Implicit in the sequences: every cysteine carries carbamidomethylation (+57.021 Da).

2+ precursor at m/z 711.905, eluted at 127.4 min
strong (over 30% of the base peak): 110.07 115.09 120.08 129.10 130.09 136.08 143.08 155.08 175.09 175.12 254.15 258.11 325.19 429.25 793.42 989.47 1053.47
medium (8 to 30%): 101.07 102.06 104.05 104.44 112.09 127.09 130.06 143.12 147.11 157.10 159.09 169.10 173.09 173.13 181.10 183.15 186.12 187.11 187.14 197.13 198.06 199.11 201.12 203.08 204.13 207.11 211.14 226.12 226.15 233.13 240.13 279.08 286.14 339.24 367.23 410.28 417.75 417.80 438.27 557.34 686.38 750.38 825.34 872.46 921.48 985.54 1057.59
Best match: IPGVALWEKPQGK - confident
Calculated mass: 1421.8031 Da
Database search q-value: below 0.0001
Taxon: Bordetella bronchiseptica
Neutral mass: 1421.795 Da
Peak assignments: 101.07 immonium Q | 102.06 immonium E | 129.10 y1-H2O | 130.09 y1-NH3 | 147.11 y1 | 159.09 immonium W | 183.15 a2 | 186.12 y2-H2O | 187.11 y2-NH3 | 204.13 y2 | 211.14 b2 | 339.24 a4 | 367.23 b4 | 410.28 a5 | 429.25 y4 | 438.27 b5 | 557.34 y5 | 686.38 y6 | 872.46 y7 | 985.54 y8

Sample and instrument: Sample from Bordetella bronchiseptica. The sample: material: cells; medium: Stainer-Scholte medium. The proteins were cleaved with trypsin. The instrument was Q Exactive.